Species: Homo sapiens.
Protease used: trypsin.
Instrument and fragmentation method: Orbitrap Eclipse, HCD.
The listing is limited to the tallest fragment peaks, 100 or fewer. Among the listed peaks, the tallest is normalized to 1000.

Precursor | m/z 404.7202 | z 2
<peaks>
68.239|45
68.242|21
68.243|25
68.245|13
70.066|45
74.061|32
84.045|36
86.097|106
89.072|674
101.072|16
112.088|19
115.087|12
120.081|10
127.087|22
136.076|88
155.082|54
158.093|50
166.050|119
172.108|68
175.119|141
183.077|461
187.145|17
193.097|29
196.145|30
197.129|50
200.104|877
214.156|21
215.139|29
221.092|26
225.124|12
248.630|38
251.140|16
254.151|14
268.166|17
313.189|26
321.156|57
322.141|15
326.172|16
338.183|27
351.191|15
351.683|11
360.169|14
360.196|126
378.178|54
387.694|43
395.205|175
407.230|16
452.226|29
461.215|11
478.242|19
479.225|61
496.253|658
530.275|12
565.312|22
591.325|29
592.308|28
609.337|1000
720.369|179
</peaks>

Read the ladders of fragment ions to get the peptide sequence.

Precursor neutral mass is 807.426 Da (m/z 404.7202, charge state 2+).

y series | from C-terminus | start H2O + H+ (19.018):
y1 175.119: +156.101 = R
y2 338.183: +163.064 = Y
y3 395.205: +57.022 = G
y4 496.253: +101.048 = T
y5 609.337: +113.084 = L/I
What remains between the final y ion and the whole peptide (MH+)? 199.10 = a mass that would fit A + Q

The b ions, taken from the N-terminus, build up from a proton (1.007):
b2 200.104: +199.097 = a mass that would fit A + Q
b3 313.189: +113.085 = L/I

Result: [199.097 Da]LTGYR, incomplete where a mass is shown. Read L as L or I.

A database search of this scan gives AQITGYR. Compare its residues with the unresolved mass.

The gap of 199.097 is AQ, calculated 199.096.
Whole peptide: calculated 807.424 Da, measured 807.426.

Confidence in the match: near certain
Interpreted peaks:
* 175.12 = y1+
* 338.18 = y2+
* 395.21 = y3+
* 496.25 = y4+
* 248.63 = y4++
* 609.34 = y5+
* 200.10 = b2+
* 313.19 = b3+
* 158.09 = y1-NH3+
* 321.16 = y2-NH3+
* 378.18 = y3-NH3+
* 478.24 = y4-H2O+
* 479.23 = y4-NH3+
* 591.33 = y5-H2O+
* 592.31 = y5-NH3+
* 720.37 = y6-NH3+
* 360.20 = y6-H2O++
* 183.08 = b2-NH3+
* 172.11 = a2+
* 187.15 = int. IT-CO
* 193.10 = int. GY-CO
* 197.13 = int. IT-H2O
* 215.14 = int. IT
* 221.09 = int. GY
* 322.14 = int. TGY
* 74.06 = imm T
* 84.05 = imm Q-NH3
* 86.10 = imm L/I
* 101.07 = imm Q
* 112.09 = imm R-NH3
* 136.08 = imm Y